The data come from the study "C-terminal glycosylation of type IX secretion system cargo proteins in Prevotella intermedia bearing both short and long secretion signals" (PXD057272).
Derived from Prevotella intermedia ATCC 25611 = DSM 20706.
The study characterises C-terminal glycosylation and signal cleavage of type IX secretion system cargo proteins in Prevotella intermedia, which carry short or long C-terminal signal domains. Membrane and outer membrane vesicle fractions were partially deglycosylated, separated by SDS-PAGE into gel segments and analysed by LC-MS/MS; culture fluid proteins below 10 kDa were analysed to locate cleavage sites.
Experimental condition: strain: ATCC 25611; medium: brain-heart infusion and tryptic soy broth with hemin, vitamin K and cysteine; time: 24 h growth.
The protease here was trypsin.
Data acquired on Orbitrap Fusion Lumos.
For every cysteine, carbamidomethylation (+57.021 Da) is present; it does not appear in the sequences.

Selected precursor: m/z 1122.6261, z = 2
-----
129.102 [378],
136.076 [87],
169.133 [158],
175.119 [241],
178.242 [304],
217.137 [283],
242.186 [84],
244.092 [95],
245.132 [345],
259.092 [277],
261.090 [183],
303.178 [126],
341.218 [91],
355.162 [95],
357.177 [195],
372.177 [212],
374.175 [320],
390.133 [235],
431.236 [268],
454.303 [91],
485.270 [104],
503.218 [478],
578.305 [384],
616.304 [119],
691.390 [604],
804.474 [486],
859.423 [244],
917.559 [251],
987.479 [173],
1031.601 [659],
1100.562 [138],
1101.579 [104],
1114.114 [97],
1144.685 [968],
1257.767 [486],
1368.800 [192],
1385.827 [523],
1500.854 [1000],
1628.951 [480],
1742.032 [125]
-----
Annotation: 175.119 -> y1 +R; 303.178 -> y2 +Q; 431.236 -> y3 +Q; 578.305 -> y4 +F; 691.390 -> y5 +L; 804.474 -> y6 +I; 917.559 -> y7 +I; 1031.601 -> y8 +N; 1144.685 -> y9 +L; 1257.767 -> y10 +I; 1385.827 -> y11 +Q; 1500.854 -> y12 +D; 1628.951 -> y13 +K; 1742.032 -> y14 +L; 245.132 -> b2 +LM; 374.175 -> b3 +E; 503.218 -> b4 +E; 616.304 -> b5 +L; 859.423 -> b7 +KD; 987.479 -> b8 +Q; 1100.562 -> b9 +I; 1368.800 -> y11-NH3; 217.137 -> a2; 1114.114 -> precursor-NH3++; 242.186 -> int LK; 244.092 -> int DQ; 259.092 -> int EE; 261.090 -> int ME; 341.218 -> int ILN; 357.177 -> int DQI; 372.177 -> int EEL; 390.133 -> int MEE; 454.303 -> int ILNI; 485.270 -> int LKDQ
Best match: LMEELKDQILNIILFQQR [99%]
Modified residues: none | Molecular formula: C101H170N26O29S | Share of listed intensity explained: 90% | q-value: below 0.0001 | Measured neutral mass: 2243.238 Da | Residues the ladder does not order: L1-M2